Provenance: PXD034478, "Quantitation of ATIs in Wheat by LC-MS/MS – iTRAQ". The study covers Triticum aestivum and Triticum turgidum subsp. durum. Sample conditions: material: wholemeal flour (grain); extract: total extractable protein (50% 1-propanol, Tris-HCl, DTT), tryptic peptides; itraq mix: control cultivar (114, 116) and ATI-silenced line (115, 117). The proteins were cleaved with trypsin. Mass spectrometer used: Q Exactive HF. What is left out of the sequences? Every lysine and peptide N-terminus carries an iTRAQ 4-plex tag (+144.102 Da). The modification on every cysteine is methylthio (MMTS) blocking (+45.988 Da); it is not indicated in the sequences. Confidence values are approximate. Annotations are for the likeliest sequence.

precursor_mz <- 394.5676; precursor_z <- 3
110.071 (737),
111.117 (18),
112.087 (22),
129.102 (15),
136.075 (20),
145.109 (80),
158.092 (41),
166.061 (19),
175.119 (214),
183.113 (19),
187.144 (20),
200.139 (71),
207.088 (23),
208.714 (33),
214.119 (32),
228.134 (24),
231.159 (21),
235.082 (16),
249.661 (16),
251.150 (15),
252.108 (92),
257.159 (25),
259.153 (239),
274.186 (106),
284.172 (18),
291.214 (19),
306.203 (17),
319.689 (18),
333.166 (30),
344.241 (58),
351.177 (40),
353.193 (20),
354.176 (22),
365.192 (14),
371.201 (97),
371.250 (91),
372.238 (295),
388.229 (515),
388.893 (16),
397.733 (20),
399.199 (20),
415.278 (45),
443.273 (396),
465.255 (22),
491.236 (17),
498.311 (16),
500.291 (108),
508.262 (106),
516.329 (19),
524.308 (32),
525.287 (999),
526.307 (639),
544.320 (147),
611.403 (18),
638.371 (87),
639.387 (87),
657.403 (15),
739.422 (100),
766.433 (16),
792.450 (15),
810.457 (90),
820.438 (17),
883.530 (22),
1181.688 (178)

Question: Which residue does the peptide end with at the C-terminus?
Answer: Residue: arginine (R).

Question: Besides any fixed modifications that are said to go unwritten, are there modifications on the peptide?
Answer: None.

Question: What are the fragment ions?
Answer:
175.119,y1 +R
274.186,y2 +V
388.229,y3 +N
525.287,y4 +H
638.371,y5 +I
319.689,y5^2
739.422,y6 +T
810.457,y7 +A
259.153,b1 +N
372.238,b2 +L
443.273,b3 +A
544.320,b4 +T
657.403,b5 +I
397.733,b6^2 +H
158.092,y1-17
257.159,y2-17
371.201,y3-17
508.262,y4-17
792.450,y7-18
526.307,b4-18
639.387,b5-18
231.159,a1
344.241,a2
415.278,a3
388.893,precursor-17^3
1181.688,precursor
214.119,internal NV
251.150,internal IH
252.108,internal HN
351.177,internal HNV
365.192,internal IHN
110.071,imm H
112.087,imm R-17
145.109,tag ion

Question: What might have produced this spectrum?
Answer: {"NLATIHNVR": 0.99}

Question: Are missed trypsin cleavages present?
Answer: No.

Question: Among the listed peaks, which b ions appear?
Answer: b1, b2, b3, b4, b5 and b6.

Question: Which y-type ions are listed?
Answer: y1, y2, y3, y4, y5, y6 and y7.